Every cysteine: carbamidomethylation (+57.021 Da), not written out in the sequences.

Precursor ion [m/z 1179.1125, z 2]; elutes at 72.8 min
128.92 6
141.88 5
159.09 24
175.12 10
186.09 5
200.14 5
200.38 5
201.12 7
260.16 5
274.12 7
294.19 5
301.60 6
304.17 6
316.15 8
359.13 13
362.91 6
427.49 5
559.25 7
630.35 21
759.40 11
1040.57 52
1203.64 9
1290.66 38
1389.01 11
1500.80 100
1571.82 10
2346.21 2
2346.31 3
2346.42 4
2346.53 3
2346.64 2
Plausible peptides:
* SIDWGLNAPISYPAIESPASLR (almost certain)
Mods: none; Chemical formula: C107H165N27O33; Mass error: +1.8 ppm; Matched intensity: 79%; Backbone bonds with an ion: 11 of 21; Stretches of unproven order: S1-I2, W4-G5, L6-N7, P9-I10, P13-I15, S17-L21
Fragment assignments: 1500.80: y14, 1040.57: y10, 1290.66: y12, 159.09: imm(W), 630.35: y6, 359.13: int. DWG, 759.40: y7, 175.12: y1, 1571.82: y15, 1203.64: y11, 316.15: b3, 559.25: b5, 201.12: b2, 186.09: int. NA

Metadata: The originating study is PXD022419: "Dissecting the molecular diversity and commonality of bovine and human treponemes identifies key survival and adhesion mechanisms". Recorded for this sample: material: cell pellet. The protease here was trypsin. Note that the instrument was Q Exactive.